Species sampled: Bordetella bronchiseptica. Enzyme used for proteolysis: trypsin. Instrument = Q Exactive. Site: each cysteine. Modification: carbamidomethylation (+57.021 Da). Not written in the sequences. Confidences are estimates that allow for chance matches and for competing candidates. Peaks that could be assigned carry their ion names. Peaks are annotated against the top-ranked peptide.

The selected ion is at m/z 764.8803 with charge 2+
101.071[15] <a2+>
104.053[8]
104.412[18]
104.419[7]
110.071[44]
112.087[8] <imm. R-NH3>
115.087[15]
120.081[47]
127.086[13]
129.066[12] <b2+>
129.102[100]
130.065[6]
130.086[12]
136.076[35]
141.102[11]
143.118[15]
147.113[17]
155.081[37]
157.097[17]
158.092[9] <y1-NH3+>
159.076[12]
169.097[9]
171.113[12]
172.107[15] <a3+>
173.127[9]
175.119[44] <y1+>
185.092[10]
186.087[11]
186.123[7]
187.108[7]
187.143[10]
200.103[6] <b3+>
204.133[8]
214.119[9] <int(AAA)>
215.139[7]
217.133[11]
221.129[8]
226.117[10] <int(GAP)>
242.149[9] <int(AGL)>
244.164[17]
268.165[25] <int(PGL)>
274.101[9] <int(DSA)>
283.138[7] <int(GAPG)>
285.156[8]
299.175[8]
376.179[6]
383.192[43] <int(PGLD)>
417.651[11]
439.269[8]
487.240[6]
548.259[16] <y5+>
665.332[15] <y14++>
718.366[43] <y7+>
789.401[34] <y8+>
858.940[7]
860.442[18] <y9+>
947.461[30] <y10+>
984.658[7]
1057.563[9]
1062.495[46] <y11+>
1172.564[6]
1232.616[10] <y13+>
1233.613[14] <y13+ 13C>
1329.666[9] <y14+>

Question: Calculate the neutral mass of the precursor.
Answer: Neutral mass = 2 × (m/z − 1.00728) = 1527.746 Da.

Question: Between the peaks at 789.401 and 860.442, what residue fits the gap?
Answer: The peaks are 71.041 apart, matching alanine (A) with residue mass 71.037.

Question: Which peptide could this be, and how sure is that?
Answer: AGAPGLDSAAGLAAACR
P(correct): 0.99

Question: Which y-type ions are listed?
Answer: y1, y5, y7, y8, y9, y10, y11, y13 and y14.

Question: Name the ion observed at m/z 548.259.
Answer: For m/z 548.259, the assignment is y5+: the last 5 residues (AAACR), charge 1+.

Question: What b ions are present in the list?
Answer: b2 and b3.

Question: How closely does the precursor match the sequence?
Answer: Expected m/z 764.8805; deviation -0.2 ppm.